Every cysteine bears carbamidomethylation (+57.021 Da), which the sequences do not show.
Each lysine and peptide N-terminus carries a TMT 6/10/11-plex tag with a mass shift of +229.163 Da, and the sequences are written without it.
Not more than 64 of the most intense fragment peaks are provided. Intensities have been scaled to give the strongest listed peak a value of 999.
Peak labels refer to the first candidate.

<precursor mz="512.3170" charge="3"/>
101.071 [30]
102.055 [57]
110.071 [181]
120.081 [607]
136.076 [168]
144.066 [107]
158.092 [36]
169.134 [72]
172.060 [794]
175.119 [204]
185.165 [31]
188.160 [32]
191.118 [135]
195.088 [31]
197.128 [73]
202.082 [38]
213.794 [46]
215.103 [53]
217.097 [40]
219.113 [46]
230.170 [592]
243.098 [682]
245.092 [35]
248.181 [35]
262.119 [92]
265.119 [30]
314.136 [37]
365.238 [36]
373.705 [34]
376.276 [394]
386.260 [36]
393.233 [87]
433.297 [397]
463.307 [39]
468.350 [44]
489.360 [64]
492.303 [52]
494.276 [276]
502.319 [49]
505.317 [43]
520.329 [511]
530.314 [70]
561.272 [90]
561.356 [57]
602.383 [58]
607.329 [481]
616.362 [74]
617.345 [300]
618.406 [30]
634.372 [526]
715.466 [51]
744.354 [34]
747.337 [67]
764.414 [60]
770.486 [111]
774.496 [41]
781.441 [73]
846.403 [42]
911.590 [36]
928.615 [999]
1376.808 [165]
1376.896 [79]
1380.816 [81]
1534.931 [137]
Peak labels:
136.076  imm(Y)
158.092  y1-NH3
175.119  y1
230.170  tag ion
365.238  a1
393.233  b1
492.303  b2
602.383  y3-NH3
607.329  b3
715.466  y4-NH3
911.590  y6-NH3
928.615  y6
1534.931  prec
Rank 1: YVDPVISKR (95%)
Modified residues: only the fixed ones
Elemental formula: C65[13C]8H121N15[15N]2O18
Theoretical neutral mass: 1533.9285 Da
Share of listed intensity explained: 29%
Bond coverage: 4 of 8
Species: Homo sapiens
Order not fixed by the main ion series: P4-K8

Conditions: Source species: Homo sapiens. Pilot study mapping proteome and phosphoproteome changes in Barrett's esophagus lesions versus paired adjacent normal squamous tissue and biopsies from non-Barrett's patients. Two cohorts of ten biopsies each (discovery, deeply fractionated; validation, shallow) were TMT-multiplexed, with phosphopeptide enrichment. The sample: material: esophageal biopsy; multiplexed: Barrett's esophagus, paired adjacent normal and non-Barrett's control biopsies. Protease used: trypsin. Acquisition instrument: Q Exactive HF-X. Processing: isotope clusters collapsed and converted to charge 1; other peaks left as measured.